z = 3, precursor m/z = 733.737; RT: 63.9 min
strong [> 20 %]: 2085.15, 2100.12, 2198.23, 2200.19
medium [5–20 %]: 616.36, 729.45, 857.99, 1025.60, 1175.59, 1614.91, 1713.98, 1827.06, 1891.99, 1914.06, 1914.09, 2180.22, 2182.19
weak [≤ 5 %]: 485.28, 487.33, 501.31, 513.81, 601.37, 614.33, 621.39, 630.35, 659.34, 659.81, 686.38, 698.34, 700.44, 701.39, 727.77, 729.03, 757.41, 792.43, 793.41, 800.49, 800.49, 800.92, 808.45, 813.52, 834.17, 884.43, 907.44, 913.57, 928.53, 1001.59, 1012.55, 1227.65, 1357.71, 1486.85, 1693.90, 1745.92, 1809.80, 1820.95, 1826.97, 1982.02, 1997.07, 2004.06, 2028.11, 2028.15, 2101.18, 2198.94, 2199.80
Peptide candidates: {"IGNSLVEEDKLSLAIEILNK at M+1": "unlikely", "IGN[+0.9840]SLVEEDKLSLAIEILNK": "unlikely"}
Measured neutral mass: 2198.189 Da (M+1 peak)
Fragment matches (best match):
b5	485.28
y4	487.33
y5	616.36
y11^2	621.39
y6	729.45
y7	800.49
y8	913.57
y14	1614.91
b16-H2O	1693.90
y15	1713.98
y16	1827.06
y17	1914.09
y18	2028.11
y19	2085.15
p	2198.23

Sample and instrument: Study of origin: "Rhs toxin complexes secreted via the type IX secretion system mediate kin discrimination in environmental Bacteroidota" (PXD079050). Material from Chryseobacterium nematophagum was analysed. Conditions of this sample: material: culture supernatant (secreted proteins); time: overnight culture; extract: TCA precipitation. Proteins were digested with trypsin. Tandem mass spectra were obtained on timsTOF HT.